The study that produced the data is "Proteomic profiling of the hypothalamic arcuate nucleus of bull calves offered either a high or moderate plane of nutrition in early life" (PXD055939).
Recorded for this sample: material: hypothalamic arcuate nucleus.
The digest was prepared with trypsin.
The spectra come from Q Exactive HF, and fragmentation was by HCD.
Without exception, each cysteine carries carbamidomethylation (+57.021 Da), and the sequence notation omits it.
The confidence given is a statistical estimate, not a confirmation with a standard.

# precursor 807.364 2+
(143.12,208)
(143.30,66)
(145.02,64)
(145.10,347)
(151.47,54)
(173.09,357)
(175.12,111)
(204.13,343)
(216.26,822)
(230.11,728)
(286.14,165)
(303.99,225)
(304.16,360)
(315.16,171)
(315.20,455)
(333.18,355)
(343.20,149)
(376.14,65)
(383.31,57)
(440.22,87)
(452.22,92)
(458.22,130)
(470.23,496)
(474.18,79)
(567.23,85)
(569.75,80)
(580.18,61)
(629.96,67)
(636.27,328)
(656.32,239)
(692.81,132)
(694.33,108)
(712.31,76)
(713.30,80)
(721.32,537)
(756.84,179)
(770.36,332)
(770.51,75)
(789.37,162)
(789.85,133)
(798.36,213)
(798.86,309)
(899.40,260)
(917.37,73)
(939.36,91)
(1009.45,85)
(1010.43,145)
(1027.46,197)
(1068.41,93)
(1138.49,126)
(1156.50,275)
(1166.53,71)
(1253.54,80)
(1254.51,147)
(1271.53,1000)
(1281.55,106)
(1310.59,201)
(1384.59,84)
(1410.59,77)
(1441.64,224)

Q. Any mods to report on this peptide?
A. No, none.

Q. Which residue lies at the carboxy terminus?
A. K = lysine.

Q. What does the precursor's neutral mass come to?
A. 1612.713 Da; that is (m/z − 1.00728) times 2.

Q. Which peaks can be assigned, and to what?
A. {"204.13": "y2", "333.18": "y3", "470.23": "y4", "656.32": "y5", "770.36": "y6", "899.40": "y7", "1027.46": "y8", "1156.50": "y9", "1271.53": "y10", "636.27": "y10++", "692.81": "y11++", "1441.64": "y12", "721.32": "y12++", "756.84": "y13++", "173.09": "b2", "230.11": "b3", "343.20": "b4", "458.22": "b5", "1281.55": "b11", "1410.59": "b12", "315.16": "y3-H2O", "1009.45": "y8-H2O", "1010.43": "y8-NH3", "1138.49": "y9-H2O", "569.75": "y9-H2O++", "1254.51": "y10-NH3", "712.31": "y12-H2O++", "440.22": "b5-H2O", "145.10": "a2", "315.20": "a4", "798.36": "p-H2O++", "798.86": "p-NH3++", "286.14": "internal-GID", "567.23": "internal-ENWH"}

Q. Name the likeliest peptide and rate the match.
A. TAGIDEQENWHEGK
Assignment confidence: 99%
Close rivals: nothing close